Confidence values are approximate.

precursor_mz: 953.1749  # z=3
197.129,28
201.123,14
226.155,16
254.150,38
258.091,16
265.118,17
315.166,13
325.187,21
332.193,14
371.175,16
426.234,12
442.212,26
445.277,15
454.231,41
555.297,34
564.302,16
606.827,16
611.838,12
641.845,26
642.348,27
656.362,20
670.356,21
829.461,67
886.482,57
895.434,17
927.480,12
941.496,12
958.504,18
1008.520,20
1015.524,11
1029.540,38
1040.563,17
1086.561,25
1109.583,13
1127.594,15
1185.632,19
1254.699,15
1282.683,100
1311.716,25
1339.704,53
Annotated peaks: 1282.68 [y12], 829.46 [y7], 454.23 [internal-PGVAE], 254.15 [b2], 1029.54 [y9], 555.30 [b10-H2O^2+], 197.13 [internal-PV], 642.35 [internal-PVSTKE], 442.21 [internal-PC[+57.0215]LA], 641.85 [y12^2+], 1311.72 [b12], 325.19 [internal-PGVA], 656.36 [b12^2+], 1185.63 [y11], 958.50 [y8], 265.12 [internal-YT], 1040.56 [b9], 371.18 [internal-PC[+57.0215]L], 564.30 [b10^2+], 226.16 [a2], 258.09 [internal-PC[+57.0215]], 1127.59 [b10], 201.12 [internal-LS], 1109.58 [b10-H2O], 927.48 [b8], 941.50 [b18-H2O^2+], 611.84 [b11-H2O^2+]
Candidate: [+57.0215]-VPVSTKEELSLAYTPGVAEPC[+57.0215]LAIQK - 25%; else VPVSTK[+57.0215]EELSLAYTPGVAEPC[+57.0215]LAIQK - 10%; else something unlisted - 65%
The site of the modification is ambiguous.
Measured neutral mass: 2856.503 Da

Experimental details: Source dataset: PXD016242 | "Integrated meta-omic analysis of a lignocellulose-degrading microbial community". Digest: trypsin. The instrument in this experiment was Q Exactive; ions were fragmented by HCD.